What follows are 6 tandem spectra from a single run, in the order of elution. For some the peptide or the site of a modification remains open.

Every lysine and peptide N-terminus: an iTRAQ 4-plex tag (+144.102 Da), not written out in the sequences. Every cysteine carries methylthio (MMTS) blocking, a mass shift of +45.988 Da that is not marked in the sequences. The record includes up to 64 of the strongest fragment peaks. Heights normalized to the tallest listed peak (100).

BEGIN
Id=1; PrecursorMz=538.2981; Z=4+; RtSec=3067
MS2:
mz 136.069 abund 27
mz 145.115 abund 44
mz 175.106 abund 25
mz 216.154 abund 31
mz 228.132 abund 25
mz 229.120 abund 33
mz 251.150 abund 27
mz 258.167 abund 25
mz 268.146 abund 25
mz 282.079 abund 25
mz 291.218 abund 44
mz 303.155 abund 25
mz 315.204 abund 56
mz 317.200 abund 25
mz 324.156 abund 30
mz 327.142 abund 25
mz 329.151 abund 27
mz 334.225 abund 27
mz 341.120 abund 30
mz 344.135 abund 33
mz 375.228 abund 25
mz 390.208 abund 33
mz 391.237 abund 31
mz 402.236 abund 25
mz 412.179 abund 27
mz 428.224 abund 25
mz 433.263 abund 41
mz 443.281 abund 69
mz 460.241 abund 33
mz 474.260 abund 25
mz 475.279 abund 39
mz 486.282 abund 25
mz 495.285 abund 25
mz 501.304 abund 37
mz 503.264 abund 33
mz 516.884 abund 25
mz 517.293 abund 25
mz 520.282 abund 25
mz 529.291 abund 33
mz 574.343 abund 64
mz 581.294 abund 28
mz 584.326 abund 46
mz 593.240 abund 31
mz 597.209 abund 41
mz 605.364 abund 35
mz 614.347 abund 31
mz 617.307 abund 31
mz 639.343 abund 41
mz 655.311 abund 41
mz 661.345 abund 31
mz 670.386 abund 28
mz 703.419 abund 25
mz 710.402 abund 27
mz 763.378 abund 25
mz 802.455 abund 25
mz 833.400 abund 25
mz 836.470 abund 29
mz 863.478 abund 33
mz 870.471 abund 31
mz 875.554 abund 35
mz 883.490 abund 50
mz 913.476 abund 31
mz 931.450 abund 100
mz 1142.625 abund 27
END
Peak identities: none made
Match: no confident match

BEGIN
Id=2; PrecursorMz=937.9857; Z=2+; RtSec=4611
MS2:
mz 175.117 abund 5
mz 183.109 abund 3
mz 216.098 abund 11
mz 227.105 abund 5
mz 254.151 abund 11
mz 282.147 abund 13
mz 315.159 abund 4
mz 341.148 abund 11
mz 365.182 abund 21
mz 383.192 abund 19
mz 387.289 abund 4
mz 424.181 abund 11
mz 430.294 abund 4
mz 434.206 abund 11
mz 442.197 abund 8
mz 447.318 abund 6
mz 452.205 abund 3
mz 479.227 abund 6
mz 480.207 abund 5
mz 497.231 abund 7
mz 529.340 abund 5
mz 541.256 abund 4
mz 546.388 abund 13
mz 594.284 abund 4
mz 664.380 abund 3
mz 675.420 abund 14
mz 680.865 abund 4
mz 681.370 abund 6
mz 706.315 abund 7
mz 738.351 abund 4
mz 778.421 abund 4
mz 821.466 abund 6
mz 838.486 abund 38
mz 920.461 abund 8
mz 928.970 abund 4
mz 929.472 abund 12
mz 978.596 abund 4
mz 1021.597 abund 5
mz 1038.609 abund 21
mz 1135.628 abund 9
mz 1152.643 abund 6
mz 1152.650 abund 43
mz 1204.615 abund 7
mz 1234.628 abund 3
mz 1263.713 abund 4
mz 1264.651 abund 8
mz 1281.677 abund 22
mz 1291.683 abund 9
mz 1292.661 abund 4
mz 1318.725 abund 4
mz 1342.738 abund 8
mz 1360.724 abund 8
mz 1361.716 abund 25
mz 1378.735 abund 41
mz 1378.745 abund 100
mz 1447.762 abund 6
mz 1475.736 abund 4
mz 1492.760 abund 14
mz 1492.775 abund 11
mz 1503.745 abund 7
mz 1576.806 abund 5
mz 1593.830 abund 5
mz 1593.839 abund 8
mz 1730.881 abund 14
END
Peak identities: none made
Match: unassigned

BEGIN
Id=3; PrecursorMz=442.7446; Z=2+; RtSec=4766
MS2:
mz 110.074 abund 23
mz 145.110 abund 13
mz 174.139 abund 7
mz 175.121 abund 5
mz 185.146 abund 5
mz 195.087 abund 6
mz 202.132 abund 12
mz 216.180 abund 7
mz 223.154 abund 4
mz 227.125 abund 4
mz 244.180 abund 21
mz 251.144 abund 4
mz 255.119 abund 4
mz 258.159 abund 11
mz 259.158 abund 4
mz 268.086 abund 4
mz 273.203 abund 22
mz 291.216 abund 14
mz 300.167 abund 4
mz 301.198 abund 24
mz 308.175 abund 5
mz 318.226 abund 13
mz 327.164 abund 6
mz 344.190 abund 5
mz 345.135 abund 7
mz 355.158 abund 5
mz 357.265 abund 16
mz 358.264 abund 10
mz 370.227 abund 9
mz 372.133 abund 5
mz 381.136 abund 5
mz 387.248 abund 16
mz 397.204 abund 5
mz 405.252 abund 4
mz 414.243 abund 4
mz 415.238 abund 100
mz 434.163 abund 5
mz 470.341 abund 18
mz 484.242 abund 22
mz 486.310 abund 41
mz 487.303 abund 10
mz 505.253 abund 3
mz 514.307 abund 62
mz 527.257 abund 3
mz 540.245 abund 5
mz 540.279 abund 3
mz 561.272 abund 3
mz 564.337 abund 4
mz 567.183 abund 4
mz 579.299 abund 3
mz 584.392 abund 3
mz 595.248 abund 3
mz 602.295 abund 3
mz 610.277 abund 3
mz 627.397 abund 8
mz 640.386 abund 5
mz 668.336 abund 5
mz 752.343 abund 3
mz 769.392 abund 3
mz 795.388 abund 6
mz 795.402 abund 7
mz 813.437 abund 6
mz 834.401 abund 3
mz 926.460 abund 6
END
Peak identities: none made
Match: unassigned

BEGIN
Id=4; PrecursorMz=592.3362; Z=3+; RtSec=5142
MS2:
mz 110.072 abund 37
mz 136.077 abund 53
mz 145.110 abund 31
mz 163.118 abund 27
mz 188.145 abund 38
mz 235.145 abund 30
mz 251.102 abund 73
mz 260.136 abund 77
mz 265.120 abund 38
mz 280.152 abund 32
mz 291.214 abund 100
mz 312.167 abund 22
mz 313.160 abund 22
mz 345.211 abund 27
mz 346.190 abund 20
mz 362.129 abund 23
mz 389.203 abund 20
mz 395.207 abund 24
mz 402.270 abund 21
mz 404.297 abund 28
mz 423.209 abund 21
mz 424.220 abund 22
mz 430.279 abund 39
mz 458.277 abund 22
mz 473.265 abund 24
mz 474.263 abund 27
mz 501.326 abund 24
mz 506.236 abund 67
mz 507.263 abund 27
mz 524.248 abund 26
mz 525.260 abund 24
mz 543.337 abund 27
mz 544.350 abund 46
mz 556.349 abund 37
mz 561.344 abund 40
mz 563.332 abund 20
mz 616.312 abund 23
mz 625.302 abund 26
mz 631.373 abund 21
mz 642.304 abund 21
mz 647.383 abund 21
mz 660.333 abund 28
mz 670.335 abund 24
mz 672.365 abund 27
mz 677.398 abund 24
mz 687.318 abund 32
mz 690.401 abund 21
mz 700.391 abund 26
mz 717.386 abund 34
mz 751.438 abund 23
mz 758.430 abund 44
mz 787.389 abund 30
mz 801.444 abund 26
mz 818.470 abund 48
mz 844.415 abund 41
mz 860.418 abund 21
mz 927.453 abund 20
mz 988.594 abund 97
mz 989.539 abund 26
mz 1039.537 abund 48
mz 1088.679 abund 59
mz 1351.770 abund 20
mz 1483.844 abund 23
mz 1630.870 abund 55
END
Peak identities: none made
Match: unassigned

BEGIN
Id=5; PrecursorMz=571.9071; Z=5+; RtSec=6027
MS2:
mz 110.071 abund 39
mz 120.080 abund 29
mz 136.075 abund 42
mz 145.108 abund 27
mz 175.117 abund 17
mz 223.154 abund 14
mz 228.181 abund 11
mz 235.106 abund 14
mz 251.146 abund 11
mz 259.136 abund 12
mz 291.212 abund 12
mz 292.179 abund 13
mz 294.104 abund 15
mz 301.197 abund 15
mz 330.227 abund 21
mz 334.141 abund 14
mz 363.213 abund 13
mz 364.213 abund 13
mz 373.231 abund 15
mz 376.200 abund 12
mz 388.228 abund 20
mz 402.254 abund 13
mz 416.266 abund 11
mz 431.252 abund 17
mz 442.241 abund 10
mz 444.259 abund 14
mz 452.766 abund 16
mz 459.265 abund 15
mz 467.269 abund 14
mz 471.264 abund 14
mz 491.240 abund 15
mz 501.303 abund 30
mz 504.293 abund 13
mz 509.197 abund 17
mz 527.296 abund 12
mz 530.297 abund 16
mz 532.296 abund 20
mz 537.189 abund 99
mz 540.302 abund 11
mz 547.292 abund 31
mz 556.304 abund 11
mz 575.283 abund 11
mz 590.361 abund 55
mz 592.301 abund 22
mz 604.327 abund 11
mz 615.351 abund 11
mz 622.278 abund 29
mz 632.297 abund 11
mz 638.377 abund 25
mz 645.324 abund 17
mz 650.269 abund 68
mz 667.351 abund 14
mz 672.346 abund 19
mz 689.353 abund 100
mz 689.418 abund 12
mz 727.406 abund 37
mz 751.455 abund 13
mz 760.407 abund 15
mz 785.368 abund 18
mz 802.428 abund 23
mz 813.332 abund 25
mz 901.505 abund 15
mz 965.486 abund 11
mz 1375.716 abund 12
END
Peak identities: none made
Match: no peptide assigned

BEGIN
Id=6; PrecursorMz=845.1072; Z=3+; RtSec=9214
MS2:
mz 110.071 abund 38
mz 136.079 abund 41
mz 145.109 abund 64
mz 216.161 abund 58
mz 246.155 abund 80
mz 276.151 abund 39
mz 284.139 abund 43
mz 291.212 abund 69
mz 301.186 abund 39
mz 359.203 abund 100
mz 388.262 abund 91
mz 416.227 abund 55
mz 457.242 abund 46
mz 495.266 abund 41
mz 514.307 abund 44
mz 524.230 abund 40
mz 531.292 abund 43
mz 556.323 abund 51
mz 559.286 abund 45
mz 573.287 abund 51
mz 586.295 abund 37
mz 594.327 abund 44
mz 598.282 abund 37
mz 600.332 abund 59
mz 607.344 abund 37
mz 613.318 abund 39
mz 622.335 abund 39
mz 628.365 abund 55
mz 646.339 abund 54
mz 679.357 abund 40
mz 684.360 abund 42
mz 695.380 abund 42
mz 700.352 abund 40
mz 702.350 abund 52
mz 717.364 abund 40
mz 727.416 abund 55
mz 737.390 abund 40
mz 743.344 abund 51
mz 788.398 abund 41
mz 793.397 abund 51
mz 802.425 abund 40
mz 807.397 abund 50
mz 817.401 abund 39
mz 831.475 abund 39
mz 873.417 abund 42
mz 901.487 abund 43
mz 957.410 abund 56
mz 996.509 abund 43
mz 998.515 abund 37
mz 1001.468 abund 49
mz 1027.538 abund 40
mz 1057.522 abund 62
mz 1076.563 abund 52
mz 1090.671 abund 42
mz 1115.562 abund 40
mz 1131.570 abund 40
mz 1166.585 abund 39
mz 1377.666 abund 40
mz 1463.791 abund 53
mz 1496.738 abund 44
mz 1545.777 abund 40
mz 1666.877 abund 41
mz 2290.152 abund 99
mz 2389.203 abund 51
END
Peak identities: none made
Match: no reliable match

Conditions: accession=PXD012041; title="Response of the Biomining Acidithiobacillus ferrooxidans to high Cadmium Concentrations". Sample: Acidithiobacillus ferrooxidans ATCC 53993. Conditions of this sample: strain: ATCC 53993; material: cells; itraq mix: control (114), adapted to 100 mM CdSO4 (115), 60 min shock in 75 mM CdSO4 (116). The digest was prepared with trypsin. The instrument used was TripleTOF 5600.